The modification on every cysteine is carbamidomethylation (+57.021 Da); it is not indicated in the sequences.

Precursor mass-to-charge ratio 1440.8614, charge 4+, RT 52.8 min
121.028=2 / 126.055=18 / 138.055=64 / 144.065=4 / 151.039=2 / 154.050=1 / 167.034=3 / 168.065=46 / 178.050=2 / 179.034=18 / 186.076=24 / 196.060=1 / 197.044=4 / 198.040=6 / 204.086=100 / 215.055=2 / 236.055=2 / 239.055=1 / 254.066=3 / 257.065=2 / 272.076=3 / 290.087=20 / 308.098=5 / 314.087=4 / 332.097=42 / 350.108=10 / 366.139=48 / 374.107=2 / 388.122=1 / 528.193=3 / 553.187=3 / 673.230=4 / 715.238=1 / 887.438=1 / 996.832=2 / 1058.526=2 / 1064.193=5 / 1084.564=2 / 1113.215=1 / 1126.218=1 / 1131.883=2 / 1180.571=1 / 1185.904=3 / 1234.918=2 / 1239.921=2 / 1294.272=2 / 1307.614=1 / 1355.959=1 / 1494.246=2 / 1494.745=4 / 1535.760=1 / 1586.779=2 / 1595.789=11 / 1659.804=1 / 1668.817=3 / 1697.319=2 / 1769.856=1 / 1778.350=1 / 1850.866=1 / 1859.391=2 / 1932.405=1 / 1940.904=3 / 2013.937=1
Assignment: no reliable match
Measured neutral mass: 5759.416 Da

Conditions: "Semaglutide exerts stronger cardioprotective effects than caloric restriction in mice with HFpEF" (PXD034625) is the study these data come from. This sample is of Mus musculus origin. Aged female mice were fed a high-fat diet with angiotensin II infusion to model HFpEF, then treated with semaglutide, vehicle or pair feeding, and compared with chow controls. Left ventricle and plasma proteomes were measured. Sample details: material: blood plasma. Proteins were subjected to digestion with trypsin. The data were collected using HCD fragmentation.